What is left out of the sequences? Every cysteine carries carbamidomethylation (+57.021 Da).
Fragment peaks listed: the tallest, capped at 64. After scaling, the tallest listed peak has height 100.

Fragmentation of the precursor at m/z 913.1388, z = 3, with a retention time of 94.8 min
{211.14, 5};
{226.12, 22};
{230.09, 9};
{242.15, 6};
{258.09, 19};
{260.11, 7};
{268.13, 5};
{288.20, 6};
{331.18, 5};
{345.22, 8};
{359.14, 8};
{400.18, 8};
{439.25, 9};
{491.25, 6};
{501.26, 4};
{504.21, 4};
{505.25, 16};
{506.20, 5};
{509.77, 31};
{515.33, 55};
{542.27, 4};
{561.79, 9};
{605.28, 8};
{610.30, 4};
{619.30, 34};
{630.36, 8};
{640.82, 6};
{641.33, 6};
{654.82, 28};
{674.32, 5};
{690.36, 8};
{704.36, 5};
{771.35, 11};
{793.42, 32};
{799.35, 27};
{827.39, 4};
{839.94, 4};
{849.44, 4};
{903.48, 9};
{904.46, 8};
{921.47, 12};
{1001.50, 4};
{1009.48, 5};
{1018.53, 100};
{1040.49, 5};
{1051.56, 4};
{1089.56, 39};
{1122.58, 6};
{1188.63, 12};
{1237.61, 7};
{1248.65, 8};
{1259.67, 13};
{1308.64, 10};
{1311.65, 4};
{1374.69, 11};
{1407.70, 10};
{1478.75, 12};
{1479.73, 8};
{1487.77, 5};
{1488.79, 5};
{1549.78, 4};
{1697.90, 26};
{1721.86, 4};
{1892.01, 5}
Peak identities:
288.20  y2 +LR
345.22  y3 +G
515.33  y5 +GI
630.36  y6 +D
793.42  y7 +Y
921.47  y8 +Q
1018.53  y9 +P
509.77  y9++
1089.56  y10 +A
1188.63  y11 +V
1259.67  y12 +A
1374.69  y13 +D
1487.77  y14 +L
1697.90  y16 +PL
1892.01  y18 +GH
1248.65  y23++
242.15  b3 +AGI
1040.49  b10
1478.75  b14
1549.78  b15 +A
903.48  y8-H2O
904.46  y8-NH3
1001.50  y9-NH3
501.26  y9-NH3++
211.14  internal-IP
226.12  internal-PQ
230.09  internal-PC-CO
258.09  internal-PC
359.14  internal-PCT
439.25  internal-PLLD
504.21  internal-PQYD
506.20  internal-PCTF
674.32  internal-PQYDGI
Match: AGIPCTFVGHPLLDAVAPQYDGIGLR (prob. 0.99)
Modifications: only the fixed ones; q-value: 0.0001; Protein: Lipid-A-disaccharide synthase (lpxB, A0A0K2GG48); Position in protein: 151-176; Organism: Nitrospira moscoviensis; Order taken from the database: A1-I3, P4-V8, G9-H10, P11-L12, G22-I23, L25-R26

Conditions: The sample was prepared from Nitrospira moscoviensis. Sample conditions: run type: fraction series; strain: M-1; genome: NZ_CP011801.1; material: cells; medium: NOB mineral salts medium with nitrite; setting: membrane bioreactor, steady state; extract: soluble protein fraction, high pH reversed-phase fractionated; fraction: high pH fraction 7. Protease for the digest: trypsin. Which instrument? Q Exactive.